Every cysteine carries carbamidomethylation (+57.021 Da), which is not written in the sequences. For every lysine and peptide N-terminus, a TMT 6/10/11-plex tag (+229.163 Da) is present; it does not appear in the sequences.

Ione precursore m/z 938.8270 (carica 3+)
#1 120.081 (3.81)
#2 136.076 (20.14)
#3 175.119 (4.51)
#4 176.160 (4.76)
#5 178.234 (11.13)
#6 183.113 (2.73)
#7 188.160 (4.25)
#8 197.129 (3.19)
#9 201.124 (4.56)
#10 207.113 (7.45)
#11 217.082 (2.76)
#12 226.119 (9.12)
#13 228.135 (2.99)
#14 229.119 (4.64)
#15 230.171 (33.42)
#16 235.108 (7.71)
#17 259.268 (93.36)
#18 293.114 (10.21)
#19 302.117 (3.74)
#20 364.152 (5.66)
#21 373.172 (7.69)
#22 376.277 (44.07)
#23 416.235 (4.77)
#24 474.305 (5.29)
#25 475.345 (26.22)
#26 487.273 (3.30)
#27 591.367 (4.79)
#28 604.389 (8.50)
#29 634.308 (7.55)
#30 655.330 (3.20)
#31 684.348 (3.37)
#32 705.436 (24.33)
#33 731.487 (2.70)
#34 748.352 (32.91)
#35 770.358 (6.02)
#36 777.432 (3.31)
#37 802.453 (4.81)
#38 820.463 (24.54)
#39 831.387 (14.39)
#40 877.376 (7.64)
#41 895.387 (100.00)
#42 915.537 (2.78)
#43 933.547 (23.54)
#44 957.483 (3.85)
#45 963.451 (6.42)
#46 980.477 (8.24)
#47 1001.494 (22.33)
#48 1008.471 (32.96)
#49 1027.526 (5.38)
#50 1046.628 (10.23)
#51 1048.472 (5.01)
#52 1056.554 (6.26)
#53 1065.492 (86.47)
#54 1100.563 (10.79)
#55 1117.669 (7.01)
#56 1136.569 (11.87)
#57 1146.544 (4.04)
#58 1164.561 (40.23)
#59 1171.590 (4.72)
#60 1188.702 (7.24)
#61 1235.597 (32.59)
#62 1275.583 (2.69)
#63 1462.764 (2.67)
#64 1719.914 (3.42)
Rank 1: ADAM[+15.9949]NM[+15.9949]LGVAYEVAAILDTEVK
Est. probability: 0.99
Mods: oxidation on M4 and oxidation on M6; Formula: C117[13C]8H206N26[15N]2O40S2; Calculated monoisotopic mass: 2813.4597 Da; Explained intensity: 77%; Bonds covered: 18 of 21; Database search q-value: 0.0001; Protein: Phenylalanine--tRNA ligase beta subunit (pheT, P17922); Organism: Bacillus subtilis; Neutral mass: 2813.459 Da
Peak assignments: y1 +K (376.277); y2 +V (475.345); y3 +E (604.389); y4 +T (705.436); y5 +D (820.463); y6 +L (933.547); y7 +I (1046.628); y8 +A (1117.669); y9 +A (1188.702); b2 +AD (416.235); b3 +A (487.273); b4 +M[+15.9949] (634.308); b5 +N (748.352); b6 +M[+15.9949] (895.387); b7 +L (1008.471); b8 +G (1065.492); b9 +V (1164.561); b10 +A (1235.597); y5-H2O (802.453); y6-H2O (915.537); b5-CH4SO (684.348); b6-CH4SO (831.387); b6-H2O (877.376); b8-CH4SO (1001.494); b8-NH3 (1048.472); b9-CH4SO (1100.563); b9-H2O (1146.544); a7 (980.477); a9 (1136.569); int(EV-CO) (201.124); int(AY-CO) (207.113); int(DT) (217.082); int(GVA) (228.135); int(EV) (229.119); int(AY) (235.108); int(YE) (293.114); int(AYE) (364.152); Y immonium (136.076); cleaved tag (230.171)

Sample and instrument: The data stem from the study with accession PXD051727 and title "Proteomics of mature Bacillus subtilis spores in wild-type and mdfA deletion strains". Organism(s): Bacillus subtilis PY79. Conditions of this sample: strain: PY79; material: mature spores; extract: high pH reversed-phase peptide fraction; fraction: 3. Digested with trypsin. The mass spectrometer was Orbitrap Fusion.